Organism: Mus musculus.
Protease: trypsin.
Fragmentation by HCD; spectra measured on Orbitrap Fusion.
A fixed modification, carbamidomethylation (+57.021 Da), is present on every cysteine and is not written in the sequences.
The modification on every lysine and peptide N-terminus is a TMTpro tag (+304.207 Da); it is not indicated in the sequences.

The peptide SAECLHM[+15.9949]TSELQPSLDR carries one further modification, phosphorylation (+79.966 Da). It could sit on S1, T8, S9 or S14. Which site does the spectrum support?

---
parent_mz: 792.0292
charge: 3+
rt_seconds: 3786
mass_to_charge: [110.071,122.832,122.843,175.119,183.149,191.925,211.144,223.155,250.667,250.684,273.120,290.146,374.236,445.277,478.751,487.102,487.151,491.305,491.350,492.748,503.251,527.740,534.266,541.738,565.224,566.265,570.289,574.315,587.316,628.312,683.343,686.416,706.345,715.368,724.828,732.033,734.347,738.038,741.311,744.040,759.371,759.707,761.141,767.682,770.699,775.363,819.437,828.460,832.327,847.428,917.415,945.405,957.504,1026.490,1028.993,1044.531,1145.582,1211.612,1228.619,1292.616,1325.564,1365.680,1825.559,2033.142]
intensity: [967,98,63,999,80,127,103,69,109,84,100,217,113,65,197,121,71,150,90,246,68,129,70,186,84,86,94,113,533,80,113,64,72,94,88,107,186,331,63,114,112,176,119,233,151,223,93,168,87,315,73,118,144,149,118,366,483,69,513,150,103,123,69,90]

It is on S1, making the peptide S[+79.9663]AECLHM[+15.9949]TSELQPSLDR. Modification at S1 explains b6++ at 541.738, y10 at 1145.582 and y11 at 1292.616; modification at T8 does not. Agreement with b6++ at 541.738, y9 at 1044.531 and y10 at 1145.582 is found for S1 but not for S9. Checked against y5 at 587.316, y9 at 1044.531 and y10 at 1145.582: S1 fits, no fit for S14.

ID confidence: 0.99
Fragment matches:
ion	m/z
Imm-H	110.071
y1	175.119
y2-NH3	273.120
y2	290.146
b2-H3PO4	445.277
b6-H3PO4++	492.748
b6++	541.738
b7-H3PO4++	566.265
y5-NH3	570.289
b3-H3PO4	574.315
y5	587.316
y12-H2O++	706.345
y6	715.368
b10-H3PO4++	724.828
b4-H3PO4	734.347
precursor-H3PO4+++	759.371
precursor-H3PO4+++ M+1	759.707
precursor-CH4SO+++	770.699
y7	828.460
b4	832.327
b5-H3PO4	847.428
a5	917.415
b5	945.405
y8	957.504
y9	1044.531
y10	1145.582
y11-CH4SO	1228.619
y11	1292.616
y12-CH4SO	1365.680